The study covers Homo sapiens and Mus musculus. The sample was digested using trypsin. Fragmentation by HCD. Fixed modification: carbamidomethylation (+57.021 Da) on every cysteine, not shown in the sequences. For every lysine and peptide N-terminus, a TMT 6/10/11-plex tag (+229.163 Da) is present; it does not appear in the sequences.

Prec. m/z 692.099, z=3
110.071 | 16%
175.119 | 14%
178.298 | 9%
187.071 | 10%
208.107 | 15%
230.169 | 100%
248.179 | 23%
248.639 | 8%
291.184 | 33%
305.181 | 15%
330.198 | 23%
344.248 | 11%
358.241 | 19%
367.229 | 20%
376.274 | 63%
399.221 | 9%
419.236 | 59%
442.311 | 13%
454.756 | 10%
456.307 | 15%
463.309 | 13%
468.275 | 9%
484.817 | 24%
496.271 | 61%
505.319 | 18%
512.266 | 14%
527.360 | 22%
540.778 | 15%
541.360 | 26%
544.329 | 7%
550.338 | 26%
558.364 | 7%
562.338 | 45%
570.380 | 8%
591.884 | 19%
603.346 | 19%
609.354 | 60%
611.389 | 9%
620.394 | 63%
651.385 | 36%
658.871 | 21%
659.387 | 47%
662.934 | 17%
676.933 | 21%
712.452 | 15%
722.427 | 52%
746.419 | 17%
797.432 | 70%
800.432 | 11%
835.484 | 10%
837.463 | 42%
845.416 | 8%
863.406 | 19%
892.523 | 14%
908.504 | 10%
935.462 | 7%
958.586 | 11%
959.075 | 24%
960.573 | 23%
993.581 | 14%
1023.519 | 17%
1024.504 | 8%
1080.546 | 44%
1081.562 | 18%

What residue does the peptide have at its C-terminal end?
K (lysine).

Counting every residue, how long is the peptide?
Number of residues: 14.

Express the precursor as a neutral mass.
First m/z − 1.00728, then × 3: 2073.275 Da.

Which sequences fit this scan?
{"QKPVGLTGLATSSK": "confident"}

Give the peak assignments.
- 230.169: tag ion
- 358.241: b2++
- 376.274: y1
- 456.307: b4++
- 463.309: y2
- 484.817: b5++
- 541.360: b6++
- 550.338: y3
- 591.884: b7++
- 611.389: b8-H2O++
- 620.394: b8++
- 651.385: y4
- 676.933: b9++
- 712.452: b10++
- 722.427: y5
- 892.523: y7
- 993.581: y8